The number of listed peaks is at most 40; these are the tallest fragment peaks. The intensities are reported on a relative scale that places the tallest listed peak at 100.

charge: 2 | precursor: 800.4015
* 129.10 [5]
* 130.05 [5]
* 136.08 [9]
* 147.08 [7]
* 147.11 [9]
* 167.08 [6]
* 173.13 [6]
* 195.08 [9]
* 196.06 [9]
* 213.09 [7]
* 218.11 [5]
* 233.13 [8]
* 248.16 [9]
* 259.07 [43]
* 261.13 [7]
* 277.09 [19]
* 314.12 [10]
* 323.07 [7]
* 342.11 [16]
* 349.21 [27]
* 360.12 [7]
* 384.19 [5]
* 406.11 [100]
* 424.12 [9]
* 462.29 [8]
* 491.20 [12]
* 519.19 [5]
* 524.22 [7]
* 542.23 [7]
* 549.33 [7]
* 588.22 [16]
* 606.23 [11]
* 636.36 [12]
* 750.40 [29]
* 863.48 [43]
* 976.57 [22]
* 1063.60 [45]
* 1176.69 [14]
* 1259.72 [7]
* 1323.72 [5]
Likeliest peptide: EM[Oxidation]M[Oxidation]LSIINSSITTK
Certainty: 99%
Modifications: oxidation on M2 and oxidation on M3; Monoisotopic mass: 1598.7895 Da; From protein: T-complex protein 1 subunit gamma (Cct3, P80318); Residues: 150-163; Organism: Mus musculus; Precursor neutral mass: 1598.788 Da
Peaks accounted for: 129.10: y1-H2O | 147.11: y1 | 213.09: b2-CH4SO | 233.13: M[Oxidation]L-CO internal | 248.16: y2 | 259.07: b2-H2O | 261.13: M[Oxidation]L internal | 277.09: b2 | 349.21: y3 | 360.12: b3-CH4SO | 406.11: b3-H2O | 424.12: b3 | 462.29: y4 | 519.19: b4-H2O | 549.33: y5 | 606.23: b5-H2O | 636.36: y6 | 750.40: y7 | 863.48: y8 | 976.57: y9 | 1063.60: y10 | 1176.69: y11 | 1259.72: y12-CH4SO | 1323.72: y12

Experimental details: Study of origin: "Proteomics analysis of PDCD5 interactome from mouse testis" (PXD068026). Sample species: Mus musculus. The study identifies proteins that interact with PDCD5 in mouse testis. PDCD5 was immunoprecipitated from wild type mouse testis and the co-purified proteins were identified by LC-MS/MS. Recorded for this sample: material: testis; genotype: wild type; extract: PDCD5 immunoprecipitate. The digesting enzyme was trypsin. Instrument of acquisition: Q Exactive Plus. Charge deconvolution was applied to those fragments whose charge was readable.